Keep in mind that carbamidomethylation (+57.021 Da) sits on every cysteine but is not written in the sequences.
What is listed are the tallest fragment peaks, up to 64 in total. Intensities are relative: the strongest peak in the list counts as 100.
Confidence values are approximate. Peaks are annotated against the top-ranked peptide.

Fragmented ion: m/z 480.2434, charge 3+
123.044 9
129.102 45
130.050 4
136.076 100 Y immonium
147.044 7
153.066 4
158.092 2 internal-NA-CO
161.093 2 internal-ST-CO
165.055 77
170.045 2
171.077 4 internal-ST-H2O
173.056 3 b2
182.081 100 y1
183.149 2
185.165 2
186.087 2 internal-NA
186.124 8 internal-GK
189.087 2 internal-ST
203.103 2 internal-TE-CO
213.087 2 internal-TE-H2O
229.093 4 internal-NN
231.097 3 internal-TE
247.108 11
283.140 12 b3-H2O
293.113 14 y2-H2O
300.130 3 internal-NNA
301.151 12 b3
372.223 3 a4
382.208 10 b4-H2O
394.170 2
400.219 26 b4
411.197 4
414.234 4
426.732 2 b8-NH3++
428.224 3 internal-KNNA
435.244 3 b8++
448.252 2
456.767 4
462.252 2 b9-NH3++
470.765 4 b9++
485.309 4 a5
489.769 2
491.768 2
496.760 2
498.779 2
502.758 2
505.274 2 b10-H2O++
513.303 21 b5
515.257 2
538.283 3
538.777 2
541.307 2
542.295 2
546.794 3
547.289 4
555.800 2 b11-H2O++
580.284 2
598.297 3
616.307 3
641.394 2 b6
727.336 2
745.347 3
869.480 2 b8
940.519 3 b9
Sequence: DGKVIKNNASTEY
Certainty: 99%
Next best: none close
Mods: none; Molecular formula: C61H99N17O23; Theoretical neutral mass: 1437.7100 Da; Precursor mass error: -1.1 ppm; Backbone bonds with an ion: 8 of 12; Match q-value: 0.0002; Taxon: Trichoplusia ni; Observed mass: 1437.708 Da

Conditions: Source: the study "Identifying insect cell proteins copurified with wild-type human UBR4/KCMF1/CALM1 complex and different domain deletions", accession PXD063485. Sample source (organism): Trichoplusia ni. Sample details: strain: High Five cells; material: purified recombinant human UBR4/KCMF1/CALM1 complex with copurified insect proteins; extract: HisTrap affinity and size-exclusion purification. Digestion: Asp-N. Mass spectrometer Orbitrap Exploris 480, fragmentation HCD.